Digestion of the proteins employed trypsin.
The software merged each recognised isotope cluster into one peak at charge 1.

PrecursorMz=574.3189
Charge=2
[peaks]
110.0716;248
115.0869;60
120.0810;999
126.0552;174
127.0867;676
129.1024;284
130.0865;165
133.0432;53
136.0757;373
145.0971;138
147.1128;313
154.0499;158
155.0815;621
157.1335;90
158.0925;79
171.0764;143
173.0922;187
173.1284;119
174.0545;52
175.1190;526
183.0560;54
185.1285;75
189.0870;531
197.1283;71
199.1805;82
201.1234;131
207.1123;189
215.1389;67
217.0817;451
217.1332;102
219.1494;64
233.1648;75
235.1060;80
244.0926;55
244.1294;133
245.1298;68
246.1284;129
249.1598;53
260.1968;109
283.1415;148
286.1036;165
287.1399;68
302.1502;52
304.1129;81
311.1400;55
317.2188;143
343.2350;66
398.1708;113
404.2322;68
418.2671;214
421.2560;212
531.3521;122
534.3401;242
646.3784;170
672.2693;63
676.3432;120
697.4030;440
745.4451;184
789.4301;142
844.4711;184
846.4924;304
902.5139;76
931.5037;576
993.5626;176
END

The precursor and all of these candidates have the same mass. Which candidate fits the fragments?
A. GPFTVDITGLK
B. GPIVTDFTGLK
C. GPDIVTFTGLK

A. b and y ions with a match: 11 for A, 6 for B and 6 for C.

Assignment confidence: 99%
Peak labels: 120.08 -> imm F, 127.09 -> a2, 155.08 -> b2, 147.11 -> y1, 846.49 -> y8, 129.10 -> y1-H2O, 418.27 -> y4, 745.45 -> y7, 993.56 -> y9, 646.38 -> y6, 130.09 -> y1-NH3, 317.22 -> y3, 531.35 -> y5, 260.20 -> y2, 302.15 -> b3